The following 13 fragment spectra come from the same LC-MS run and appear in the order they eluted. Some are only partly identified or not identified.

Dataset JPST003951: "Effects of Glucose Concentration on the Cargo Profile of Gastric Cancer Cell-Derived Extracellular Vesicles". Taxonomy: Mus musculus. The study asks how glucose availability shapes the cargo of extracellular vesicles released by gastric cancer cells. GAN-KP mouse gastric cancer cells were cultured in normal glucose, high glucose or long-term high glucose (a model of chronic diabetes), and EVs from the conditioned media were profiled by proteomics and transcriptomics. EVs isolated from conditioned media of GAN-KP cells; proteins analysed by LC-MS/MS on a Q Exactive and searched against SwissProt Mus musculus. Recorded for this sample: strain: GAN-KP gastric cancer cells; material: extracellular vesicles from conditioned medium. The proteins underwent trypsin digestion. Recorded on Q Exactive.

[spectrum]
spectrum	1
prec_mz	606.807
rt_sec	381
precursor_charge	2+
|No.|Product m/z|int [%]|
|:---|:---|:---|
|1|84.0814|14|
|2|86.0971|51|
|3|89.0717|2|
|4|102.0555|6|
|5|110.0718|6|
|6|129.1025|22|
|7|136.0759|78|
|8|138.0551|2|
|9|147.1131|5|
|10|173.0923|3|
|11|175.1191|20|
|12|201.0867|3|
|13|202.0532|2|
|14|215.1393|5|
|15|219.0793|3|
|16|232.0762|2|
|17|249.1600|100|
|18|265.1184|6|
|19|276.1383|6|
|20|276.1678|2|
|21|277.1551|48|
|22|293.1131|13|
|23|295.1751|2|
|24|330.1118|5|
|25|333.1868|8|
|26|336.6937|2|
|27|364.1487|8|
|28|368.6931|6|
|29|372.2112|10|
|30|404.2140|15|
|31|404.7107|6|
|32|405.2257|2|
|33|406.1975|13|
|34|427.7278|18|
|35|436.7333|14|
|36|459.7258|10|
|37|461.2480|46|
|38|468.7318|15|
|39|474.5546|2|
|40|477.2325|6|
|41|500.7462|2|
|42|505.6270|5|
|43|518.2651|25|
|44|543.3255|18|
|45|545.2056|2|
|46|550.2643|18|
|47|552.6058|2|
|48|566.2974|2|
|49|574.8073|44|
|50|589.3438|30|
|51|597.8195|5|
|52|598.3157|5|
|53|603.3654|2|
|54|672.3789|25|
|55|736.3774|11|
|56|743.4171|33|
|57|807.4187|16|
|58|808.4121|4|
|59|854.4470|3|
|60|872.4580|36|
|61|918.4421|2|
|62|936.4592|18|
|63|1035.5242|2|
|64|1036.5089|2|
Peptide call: LYEAM[Oxidation]KGAGTR (99%)
Modifications: oxidation on M5 | Protein's organism: Mus musculus
Ions assigned: 84.0814 is imm. K-NH3, 86.0971 is imm. L/I, 102.0555 is imm. E, 136.0759 is imm. Y, 173.0923 is int. EA-CO, 175.1191 is y1, 201.0867 is int. EA, 219.0793 is int. AM[Oxidation], 249.1600 is a2, 265.1184 is int. YE-CO, 276.1383 is int. M[Oxidation]K, 276.1678 is y2, 277.1551 is b2, 293.1131 is int. YE, 295.1751 is y6 2+, 333.1868 is y3, 336.6937 is y7-CH4SO 2+, 364.1487 is int. YEA, 368.6931 is y7 2+, 372.2112 is y8-CH4SO 2+, 404.2140 is y8 2+, 406.1975 is b3, 436.7333 is y9-CH4SO 2+, 459.7258 is y9-H2O 2+, 461.2480 is y5, 468.7318 is y9 2+, 477.2325 is b4, 518.2651 is y10-CH4SO 2+, 550.2643 is y10 2+, 574.8073 is p-CH4SO 2+, 589.3438 is y6, 672.3789 is y7-CH4SO, 736.3774 is y7, 743.4171 is y8-CH4SO, 807.4187 is y8, 872.4580 is y9-CH4SO, 918.4421 is y9-H2O, 936.4592 is y9, 1035.5242 is y10-CH4SO

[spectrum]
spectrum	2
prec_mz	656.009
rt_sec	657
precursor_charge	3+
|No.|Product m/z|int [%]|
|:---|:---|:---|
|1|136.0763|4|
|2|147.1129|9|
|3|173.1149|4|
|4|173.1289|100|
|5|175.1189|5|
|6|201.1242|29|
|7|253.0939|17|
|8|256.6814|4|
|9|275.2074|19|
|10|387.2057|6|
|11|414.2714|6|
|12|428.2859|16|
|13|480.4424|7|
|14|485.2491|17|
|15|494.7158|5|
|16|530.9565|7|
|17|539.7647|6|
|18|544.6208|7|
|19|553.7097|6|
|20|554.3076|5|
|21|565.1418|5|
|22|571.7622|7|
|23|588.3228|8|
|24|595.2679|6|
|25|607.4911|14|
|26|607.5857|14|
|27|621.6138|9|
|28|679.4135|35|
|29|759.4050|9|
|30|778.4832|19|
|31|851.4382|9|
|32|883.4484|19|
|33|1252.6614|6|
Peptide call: TVTM[Oxidation]HKDSSGQVGFSIKK (90%)
Modifications: oxidation on M4 | Protein's organism: Mus musculus
Ions assigned: 147.1129 is y1, 173.1289 is a2, 201.1242 is b2, 275.2074 is y2, 679.4135 is y6, 759.4050 is y14 2+, 778.4832 is y7, 883.4484 is y16 2+, 1252.6614 is y12

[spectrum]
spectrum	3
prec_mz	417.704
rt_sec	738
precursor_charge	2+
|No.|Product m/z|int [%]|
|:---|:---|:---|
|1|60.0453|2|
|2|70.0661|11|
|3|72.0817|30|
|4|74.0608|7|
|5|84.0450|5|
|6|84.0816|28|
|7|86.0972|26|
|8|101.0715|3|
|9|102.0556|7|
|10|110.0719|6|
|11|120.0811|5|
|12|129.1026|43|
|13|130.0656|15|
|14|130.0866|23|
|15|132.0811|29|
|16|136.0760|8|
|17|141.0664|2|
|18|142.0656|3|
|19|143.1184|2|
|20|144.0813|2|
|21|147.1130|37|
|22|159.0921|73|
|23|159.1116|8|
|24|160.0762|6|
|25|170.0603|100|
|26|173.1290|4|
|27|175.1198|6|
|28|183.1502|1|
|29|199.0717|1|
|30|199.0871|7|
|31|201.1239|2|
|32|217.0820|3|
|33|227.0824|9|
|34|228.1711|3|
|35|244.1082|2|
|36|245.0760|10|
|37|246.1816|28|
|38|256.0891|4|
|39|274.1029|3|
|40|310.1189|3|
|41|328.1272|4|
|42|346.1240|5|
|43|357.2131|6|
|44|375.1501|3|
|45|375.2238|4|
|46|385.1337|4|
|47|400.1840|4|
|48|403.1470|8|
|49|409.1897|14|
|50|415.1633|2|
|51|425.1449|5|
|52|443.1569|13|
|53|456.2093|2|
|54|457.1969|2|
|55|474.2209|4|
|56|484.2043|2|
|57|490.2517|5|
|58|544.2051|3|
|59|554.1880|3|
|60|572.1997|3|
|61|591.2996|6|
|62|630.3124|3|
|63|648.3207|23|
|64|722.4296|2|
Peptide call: WGTDEVK (99%)
Modifications: none | Protein's organism: Mus musculus
Ions assigned: 72.0817 is imm. V, 74.0608 is imm. T, 84.0450 is imm. E-H2O, 84.0816 is imm. K-NH3, 102.0556 is imm. E, 129.1026 is y1-H2O, 130.0866 is y1-NH3, 147.1130 is y1, 159.0921 is imm. W, 228.1711 is y2-H2O, 244.1082 is b2, 246.1816 is y2, 274.1029 is int. GTD, 346.1240 is int. TDE, 357.2131 is y3-H2O, 375.2238 is y3, 403.1470 is int. GTDE, 409.1897 is p-NH3 2+, 490.2517 is y4, 591.2996 is y5, 630.3124 is y6-H2O, 648.3207 is y6

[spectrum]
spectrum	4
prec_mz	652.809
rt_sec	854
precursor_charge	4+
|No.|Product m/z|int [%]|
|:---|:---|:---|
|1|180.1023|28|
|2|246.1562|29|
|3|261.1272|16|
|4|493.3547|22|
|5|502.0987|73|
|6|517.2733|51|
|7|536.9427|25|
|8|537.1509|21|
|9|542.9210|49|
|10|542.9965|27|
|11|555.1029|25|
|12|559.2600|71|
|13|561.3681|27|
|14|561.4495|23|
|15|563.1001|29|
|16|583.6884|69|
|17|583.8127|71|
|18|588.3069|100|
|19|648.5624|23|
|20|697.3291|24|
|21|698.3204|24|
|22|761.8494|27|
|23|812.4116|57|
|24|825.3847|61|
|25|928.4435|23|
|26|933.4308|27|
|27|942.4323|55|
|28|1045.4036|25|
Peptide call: RQTEGTYRPSSEEQFSHAAAEAR (90%)
Modifications: none | Protein's organism: Mus musculus
Ions assigned: 246.1562 is y2, 517.2733 is y5, 588.3069 is y6, 648.5624 is p-NH3 4+, 812.4116 is y8, 825.3847 is b14 2+, 933.4308 is b16-H2O 2+, 942.4323 is b16 2+

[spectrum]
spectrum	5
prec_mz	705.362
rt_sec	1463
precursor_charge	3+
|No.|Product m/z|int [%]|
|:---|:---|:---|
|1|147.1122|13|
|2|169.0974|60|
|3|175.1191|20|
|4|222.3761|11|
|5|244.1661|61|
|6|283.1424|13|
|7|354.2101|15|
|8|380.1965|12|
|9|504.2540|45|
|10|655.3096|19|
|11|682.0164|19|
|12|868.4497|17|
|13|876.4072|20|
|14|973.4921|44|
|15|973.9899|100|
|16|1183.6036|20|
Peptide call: APPNATLEHFYQTSGKQPK (90%)
Modifications: none | Protein's organism: Mus musculus
Ions assigned: 147.1122 is y1, 169.0974 is b2, 244.1661 is y2, 283.1424 is int. PNA, 380.1965 is b4, 973.4921 is y17 2+, 973.9899 is y17 2+ M+1, 1183.6036 is y10

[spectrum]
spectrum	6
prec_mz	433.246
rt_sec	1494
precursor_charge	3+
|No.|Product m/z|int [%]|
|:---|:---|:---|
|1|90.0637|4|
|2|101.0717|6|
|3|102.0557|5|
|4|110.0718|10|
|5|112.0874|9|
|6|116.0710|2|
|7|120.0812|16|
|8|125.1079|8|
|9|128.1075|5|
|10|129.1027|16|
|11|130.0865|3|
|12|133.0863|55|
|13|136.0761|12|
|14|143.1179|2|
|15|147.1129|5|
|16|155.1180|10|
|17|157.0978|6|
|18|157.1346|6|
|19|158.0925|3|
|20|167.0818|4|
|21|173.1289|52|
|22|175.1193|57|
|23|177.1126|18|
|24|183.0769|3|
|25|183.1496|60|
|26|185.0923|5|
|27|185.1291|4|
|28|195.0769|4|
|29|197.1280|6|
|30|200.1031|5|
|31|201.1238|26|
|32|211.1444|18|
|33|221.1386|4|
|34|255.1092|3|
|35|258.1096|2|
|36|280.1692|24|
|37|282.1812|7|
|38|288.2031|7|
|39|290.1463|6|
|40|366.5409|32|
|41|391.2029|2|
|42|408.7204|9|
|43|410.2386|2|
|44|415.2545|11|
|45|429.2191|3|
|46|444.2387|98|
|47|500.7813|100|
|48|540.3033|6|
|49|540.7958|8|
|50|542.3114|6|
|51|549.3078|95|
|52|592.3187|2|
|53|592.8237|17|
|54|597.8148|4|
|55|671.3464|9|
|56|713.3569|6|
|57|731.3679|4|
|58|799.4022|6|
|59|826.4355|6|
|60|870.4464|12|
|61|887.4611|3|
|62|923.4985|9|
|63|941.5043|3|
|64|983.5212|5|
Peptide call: LSPLAQELRDR (99%)
Modifications: none | Protein's organism: Bos taurus
Ions assigned: 101.0717 is imm. Q, 102.0557 is imm. E, 112.0874 is imm. R-NH3, 157.0978 is int. SP-CO, 157.1346 is int. LA-CO, 158.0925 is y1-NH3, 167.0818 is int. SP-H2O, 173.1289 is a2, 175.1193 is y1, 183.1496 is int. PL-CO, 185.0923 is int. SP, 185.1291 is int. LA, 200.1031 is int. AQ, 201.1238 is b2, 211.1444 is int. PL, 258.1096 is int. QE, 280.1692 is y4 2+, 282.1812 is int. PLA, 290.1463 is y2, 366.5409 is y9 3+, 408.7204 is y6 2+, 410.2386 is int. PLAQ, 429.2191 is y3-NH3, 444.2387 is y7 2+, 500.7813 is y8 2+, 540.3033 is y9-H2O 2+, 540.7958 is y9-NH3 2+, 549.3078 is y9 2+, 592.8237 is y10 2+, 671.3464 is y5-NH3, 799.4022 is y6-NH3, 870.4464 is y7-NH3, 983.5212 is y8-NH3

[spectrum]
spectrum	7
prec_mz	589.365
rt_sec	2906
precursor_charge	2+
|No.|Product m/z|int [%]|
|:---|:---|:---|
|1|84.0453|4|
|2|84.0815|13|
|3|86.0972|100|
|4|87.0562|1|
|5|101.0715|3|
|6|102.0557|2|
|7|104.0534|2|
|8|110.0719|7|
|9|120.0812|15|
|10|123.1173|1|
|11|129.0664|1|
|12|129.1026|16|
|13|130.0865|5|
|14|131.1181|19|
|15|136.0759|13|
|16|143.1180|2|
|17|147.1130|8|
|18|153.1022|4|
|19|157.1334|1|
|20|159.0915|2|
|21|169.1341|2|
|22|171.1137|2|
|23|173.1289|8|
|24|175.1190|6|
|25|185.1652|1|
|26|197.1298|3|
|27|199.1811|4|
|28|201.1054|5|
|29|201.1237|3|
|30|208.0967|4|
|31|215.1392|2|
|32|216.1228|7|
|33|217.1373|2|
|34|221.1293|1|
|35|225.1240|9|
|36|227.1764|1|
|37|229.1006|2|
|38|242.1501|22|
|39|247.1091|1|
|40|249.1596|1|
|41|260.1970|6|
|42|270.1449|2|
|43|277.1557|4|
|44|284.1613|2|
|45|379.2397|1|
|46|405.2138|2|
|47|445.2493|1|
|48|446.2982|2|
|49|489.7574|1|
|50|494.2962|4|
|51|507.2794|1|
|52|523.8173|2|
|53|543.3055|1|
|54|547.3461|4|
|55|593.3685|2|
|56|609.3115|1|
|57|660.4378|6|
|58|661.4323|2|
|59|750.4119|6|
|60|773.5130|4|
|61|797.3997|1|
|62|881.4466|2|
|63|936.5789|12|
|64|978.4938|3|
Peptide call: LQYIITSVLK (99%)
Modifications: none | Protein's organism: Mus musculus
Ions assigned: 84.0453 is imm. Q-NH3, 84.0815 is imm. K-NH3, 86.0972 is imm. L/I, 101.0715 is imm. Q, 129.1026 is y1-H2O, 130.0865 is y1-NH3, 136.0759 is imm. Y, 147.1130 is y1, 197.1298 is int. IT-H2O, 199.1811 is int. II-CO, 215.1392 is int. IT, 225.1240 is b2-NH3, 227.1764 is int. II, 242.1501 is b2, 249.1596 is int. YI-CO, 260.1970 is y2, 277.1557 is int. YI, 405.2138 is b3, 446.2982 is y4, 523.8173 is y9-H2O 2+, 547.3461 is y5, 773.5130 is y7, 936.5789 is y8

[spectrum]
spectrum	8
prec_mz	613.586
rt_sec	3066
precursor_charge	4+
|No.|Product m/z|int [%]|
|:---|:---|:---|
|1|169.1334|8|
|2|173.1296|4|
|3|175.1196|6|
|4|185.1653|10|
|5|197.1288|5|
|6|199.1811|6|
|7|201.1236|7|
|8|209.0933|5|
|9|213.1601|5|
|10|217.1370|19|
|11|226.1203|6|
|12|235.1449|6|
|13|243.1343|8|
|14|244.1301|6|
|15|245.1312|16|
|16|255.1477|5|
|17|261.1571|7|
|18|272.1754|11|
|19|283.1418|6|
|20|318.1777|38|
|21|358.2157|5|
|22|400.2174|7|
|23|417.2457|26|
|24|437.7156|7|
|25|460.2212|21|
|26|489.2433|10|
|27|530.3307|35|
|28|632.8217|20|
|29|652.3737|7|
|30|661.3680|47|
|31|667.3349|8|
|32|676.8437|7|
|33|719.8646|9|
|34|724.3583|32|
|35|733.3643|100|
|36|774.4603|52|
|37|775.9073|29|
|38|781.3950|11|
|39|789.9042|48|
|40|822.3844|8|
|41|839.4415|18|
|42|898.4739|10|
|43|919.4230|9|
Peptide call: WLKELRDHADSNIVIMLVGNK (90%)
Modifications: none
Ions assigned: 185.1653 is int. IV-CO, 213.1601 is int. IV, 217.1370 is int. IM-CO, 243.1343 is int. EL, 244.1301 is y2-NH3, 245.1312 is int. IM, 261.1571 is y2, 272.1754 is a2, 318.1777 is y3, 358.2157 is int. IML, 400.2174 is y4-NH3, 417.2457 is y4, 489.2433 is b12 3+, 530.3307 is y5, 632.8217 is b10 2+, 652.3737 is b5-H2O, 661.3680 is y6, 667.3349 is b11-H2O 2+, 724.3583 is b12-H2O 2+, 733.3643 is b12 2+, 774.4603 is y7, 781.3950 is b13-NH3 2+, 789.9042 is b13 2+, 839.4415 is b14 2+

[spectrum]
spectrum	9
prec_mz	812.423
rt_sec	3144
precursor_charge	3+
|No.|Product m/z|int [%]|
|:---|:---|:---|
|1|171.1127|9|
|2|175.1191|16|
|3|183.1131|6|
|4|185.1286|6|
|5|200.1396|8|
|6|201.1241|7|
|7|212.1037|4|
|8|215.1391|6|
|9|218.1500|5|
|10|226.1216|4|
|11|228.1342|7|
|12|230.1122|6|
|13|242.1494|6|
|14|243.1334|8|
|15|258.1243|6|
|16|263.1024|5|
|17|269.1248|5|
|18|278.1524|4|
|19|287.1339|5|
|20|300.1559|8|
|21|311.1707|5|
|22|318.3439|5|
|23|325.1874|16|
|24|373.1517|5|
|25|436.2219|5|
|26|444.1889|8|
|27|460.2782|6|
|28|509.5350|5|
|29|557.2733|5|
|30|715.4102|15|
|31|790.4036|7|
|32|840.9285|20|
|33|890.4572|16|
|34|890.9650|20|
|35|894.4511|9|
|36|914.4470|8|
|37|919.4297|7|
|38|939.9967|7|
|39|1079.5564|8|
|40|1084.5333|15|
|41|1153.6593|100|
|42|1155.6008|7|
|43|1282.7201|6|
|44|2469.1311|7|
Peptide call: LGEWAVVTGGTDGIGKAYAEELAK (90%)
Modifications: none
Ions assigned: 171.1127 is b2, 200.1396 is y2-H2O, 201.1241 is y2-NH3, 218.1500 is y2, 228.1342 is int. GIG, 300.1559 is b3, 373.1517 is int. GEW, 444.1889 is int. GEWA, 460.2782 is y4, 557.2733 is b5, 790.4036 is y16 2+, 840.9285 is y17 2+, 890.4572 is y18 2+, 890.9650 is y18 2+ M+1, 894.4511 is y8, 939.9967 is y19 2+

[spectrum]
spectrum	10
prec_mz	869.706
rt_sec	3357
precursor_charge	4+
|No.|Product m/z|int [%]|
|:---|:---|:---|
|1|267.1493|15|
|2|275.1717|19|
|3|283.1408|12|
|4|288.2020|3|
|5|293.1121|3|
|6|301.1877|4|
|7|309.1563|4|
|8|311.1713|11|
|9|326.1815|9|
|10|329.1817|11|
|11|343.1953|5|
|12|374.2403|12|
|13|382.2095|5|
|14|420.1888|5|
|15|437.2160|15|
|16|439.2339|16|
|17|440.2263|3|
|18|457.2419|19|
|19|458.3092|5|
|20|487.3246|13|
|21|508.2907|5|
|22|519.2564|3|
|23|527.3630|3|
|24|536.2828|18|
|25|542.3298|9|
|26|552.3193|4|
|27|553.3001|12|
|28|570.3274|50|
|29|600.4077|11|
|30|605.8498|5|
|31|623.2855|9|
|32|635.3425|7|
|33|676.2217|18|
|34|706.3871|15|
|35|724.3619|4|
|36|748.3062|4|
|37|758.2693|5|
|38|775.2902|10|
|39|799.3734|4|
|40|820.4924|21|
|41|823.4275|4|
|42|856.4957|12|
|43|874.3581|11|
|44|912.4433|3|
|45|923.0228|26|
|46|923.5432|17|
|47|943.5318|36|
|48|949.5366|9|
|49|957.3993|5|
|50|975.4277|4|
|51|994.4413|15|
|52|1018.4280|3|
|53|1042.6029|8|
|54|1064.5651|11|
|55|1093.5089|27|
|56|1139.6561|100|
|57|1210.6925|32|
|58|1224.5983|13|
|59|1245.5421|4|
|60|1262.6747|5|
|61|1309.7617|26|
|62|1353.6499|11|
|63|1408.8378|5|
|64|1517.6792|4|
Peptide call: NLTQIPDSDNM[Oxidation]VVTSPGPGQVVAPVSGNNLGILR (90%)
Modifications: oxidation on M11 | Protein's organism: Mus musculus
Ions assigned: 283.1408 is int. PGQ, 288.2020 is y2, 301.1877 is a3, 309.1563 is int. PGPG, 311.1713 is b3-H2O, 329.1817 is b3, 343.1953 is int. LTQ, 382.2095 is int. PGQV, 437.2160 is int. PGPGQ, 439.2339 is b4-H2O, 457.2419 is b4, 458.3092 is y4, 536.2828 is int. PGPGQV, 542.3298 is a5, 552.3193 is b5-H2O, 553.3001 is b5-NH3, 570.3274 is b5, 605.8498 is y12 2+, 676.2217 is int. PDSDNM[Oxidation], 856.4957 is y8, 923.0228 is y19 2+, 943.5318 is y9, 1042.6029 is y10, 1139.6561 is y11, 1210.6925 is y12, 1245.5421 is b11, 1309.7617 is y13, 1408.8378 is y14

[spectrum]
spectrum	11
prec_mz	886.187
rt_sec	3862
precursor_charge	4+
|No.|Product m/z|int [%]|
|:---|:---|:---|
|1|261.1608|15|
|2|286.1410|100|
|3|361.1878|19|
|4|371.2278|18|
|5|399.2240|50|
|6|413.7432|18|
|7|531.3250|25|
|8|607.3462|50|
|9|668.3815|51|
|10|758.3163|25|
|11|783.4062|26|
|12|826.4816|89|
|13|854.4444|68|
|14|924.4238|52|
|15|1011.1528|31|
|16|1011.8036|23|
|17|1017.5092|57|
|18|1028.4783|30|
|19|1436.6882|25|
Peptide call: GLDLLFLKEGGLC[Carbamidomethyl]AALKEEC[Carbamidomethyl]C[Carbamidomethyl]FYADHTGVVR (60%)
Ions assigned: 261.1608 is int. LF, 286.1410 is b3, 371.2278 is a4, 399.2240 is b4, 531.3250 is y5, 668.3815 is y6, 783.4062 is y7, 854.4444 is y8, 1017.5092 is y9

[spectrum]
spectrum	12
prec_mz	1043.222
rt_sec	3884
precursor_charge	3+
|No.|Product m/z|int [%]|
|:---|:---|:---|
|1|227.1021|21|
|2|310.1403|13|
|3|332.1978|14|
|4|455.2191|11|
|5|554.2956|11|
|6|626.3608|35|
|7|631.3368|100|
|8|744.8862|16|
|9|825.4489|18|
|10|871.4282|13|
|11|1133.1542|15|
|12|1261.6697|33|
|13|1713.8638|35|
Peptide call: LAFLPPDPTYSLVPEPEPGPGGAGAAPSGPLR (60%)
Ions assigned: 227.1021 is int. PE, 310.1403 is int. PPD, 332.1978 is b3, 554.2956 is y13 2+, 626.3608 is y6, 631.3368 is y15 2+, 825.4489 is y9, 1261.6697 is y15, 1713.8638 is y19

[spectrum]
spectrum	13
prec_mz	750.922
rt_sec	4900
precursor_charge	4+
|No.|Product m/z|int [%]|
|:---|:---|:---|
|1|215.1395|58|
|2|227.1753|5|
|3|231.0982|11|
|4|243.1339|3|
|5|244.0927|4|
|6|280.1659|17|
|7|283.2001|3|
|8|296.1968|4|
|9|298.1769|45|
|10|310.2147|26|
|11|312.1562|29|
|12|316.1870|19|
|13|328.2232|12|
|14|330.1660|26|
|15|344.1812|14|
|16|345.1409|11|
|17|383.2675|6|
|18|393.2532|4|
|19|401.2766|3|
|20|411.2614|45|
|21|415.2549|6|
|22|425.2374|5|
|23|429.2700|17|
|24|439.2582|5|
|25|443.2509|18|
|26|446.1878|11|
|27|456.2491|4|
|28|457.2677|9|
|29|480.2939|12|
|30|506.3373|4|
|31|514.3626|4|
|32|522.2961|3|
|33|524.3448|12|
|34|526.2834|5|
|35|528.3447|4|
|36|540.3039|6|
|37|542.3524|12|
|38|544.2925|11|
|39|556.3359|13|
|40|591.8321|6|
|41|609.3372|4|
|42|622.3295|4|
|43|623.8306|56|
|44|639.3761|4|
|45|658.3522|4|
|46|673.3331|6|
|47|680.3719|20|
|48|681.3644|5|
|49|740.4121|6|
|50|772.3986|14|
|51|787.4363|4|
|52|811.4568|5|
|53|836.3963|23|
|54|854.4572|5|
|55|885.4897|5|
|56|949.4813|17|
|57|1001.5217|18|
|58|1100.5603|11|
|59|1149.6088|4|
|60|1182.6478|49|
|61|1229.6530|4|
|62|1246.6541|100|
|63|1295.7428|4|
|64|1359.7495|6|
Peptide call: VTEILTTAGDVITLTIIPTVIYEHM[Oxidation]IK (90%)
Modifications: oxidation on M25 | Protein's organism: Mus musculus
Ions assigned: 215.1395 is int. LT, 227.1753 is int. IL, 231.0982 is int. TE, 243.1339 is int. EI, 244.0927 is int. AGD, 280.1659 is int. PTV-H2O, 298.1769 is int. PTV, 310.2147 is int. ILT-H2O, 312.1562 is b3-H2O, 316.1870 is int. LTT, 328.2232 is int. ILT, 330.1660 is b3, 344.1812 is int. TEI, 345.1409 is int. TAGD, 411.2614 is int. IPTV, 415.2549 is a4, 425.2374 is b4-H2O, 429.2700 is int. ILTT, 443.2509 is b4, 457.2677 is int. TEIL, 480.2939 is y4-CH4SO, 526.2834 is y4-H2O, 544.2925 is y4, 556.3359 is b5, 591.8321 is y10-CH4SO 2+, 609.3372 is y5-CH4SO, 623.8306 is y10 2+, 639.3761 is b6-H2O, 673.3331 is y5, 680.3719 is y11 2+, 740.4121 is b7-H2O, 772.3986 is y6-CH4SO, 787.4363 is y13 2+, 811.4568 is b8-H2O, 836.3963 is y6, 885.4897 is y15-H2O 2+, 949.4813 is y7, 1001.5217 is b10, 1149.6088 is y9, 1182.6478 is y10-CH4SO, 1246.6541 is y10, 1295.7428 is y11-CH4SO, 1359.7495 is y11